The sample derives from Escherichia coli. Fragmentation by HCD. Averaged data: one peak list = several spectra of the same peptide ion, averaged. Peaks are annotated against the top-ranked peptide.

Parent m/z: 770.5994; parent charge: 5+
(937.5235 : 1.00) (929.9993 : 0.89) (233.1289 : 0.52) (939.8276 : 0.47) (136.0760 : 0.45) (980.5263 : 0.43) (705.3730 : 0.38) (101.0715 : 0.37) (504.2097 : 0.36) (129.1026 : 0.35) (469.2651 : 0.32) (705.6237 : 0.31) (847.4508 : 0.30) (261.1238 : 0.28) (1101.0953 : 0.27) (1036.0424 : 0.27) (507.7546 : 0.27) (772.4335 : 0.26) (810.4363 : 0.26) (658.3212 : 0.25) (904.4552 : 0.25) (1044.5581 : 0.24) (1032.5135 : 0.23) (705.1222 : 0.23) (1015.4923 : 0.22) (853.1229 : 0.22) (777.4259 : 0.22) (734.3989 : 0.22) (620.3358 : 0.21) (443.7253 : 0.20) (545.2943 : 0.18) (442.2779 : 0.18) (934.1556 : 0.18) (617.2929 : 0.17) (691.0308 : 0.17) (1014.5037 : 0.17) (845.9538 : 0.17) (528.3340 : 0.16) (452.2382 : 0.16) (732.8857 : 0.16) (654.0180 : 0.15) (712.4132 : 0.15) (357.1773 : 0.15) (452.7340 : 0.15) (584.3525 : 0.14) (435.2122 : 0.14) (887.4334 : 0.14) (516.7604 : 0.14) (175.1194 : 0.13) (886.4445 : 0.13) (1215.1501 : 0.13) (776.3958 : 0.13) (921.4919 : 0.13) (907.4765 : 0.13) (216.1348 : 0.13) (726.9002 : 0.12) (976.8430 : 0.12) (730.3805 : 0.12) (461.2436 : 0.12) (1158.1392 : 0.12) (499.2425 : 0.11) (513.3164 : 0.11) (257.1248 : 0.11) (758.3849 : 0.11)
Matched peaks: 937.52 y(9)+ | 930.00 y(18)++ | 233.13 PY-CO internal | 939.83 y(26)+++ | 136.08 immonium Y | 980.53 y(19)++ | 101.07 a(1)+ | 504.21 PYQD internal | 469.27 y(9)++ | 261.12 PY internal | 1101.10 y(21)++ | 507.75 b(9)-H2O++ | 810.44 y(23)+++ | 658.32 b(6)-NH3+ | 904.46 b(8)+ | 1032.51 b(9)+ | 1015.49 b(9)-NH3+ | 853.12 y(24)+++ | 777.43 y(15)++ | 734.40 y(21)+++ | 620.34 y(18)+++ | 443.73 b(8)-H2O++ | 442.28 y(4)+ | 617.29 PYQDL internal | 1014.50 b(9)-H2O+ | 845.95 y(16)++ | 654.02 y(19)+++ | 712.41 y(7)+ | 357.18 QDL internal | 452.73 b(8)++ | 584.35 y(6)+ | 887.43 b(8)-NH3+ | 516.76 b(9)++ | 175.12 y(1)+ | 886.44 b(8)-H2O+ | 1215.15 y(23)++ | 776.40 b(7)+ | 921.49 y(18)-NH3++ | 907.48 y(25)+++ | 216.13 SK internal | 726.90 y(14)++ | 730.38 PYQDLL internal | 513.32 y(5)+ | 257.12 QQ internal | 758.38 b(7)-H2O+
Top candidate: QSKPAYTQQPYQDLLQTPAHTTAQSKPQQAAPVAR [99%]
Chemical formula: C168H266N50O54 | Explained intensity: 74% | Residues whose order the peaks leave open: Q1-T7, D13-L14, L15-Q16, P18-A19, T22-K26, P27-Q28, P32-A34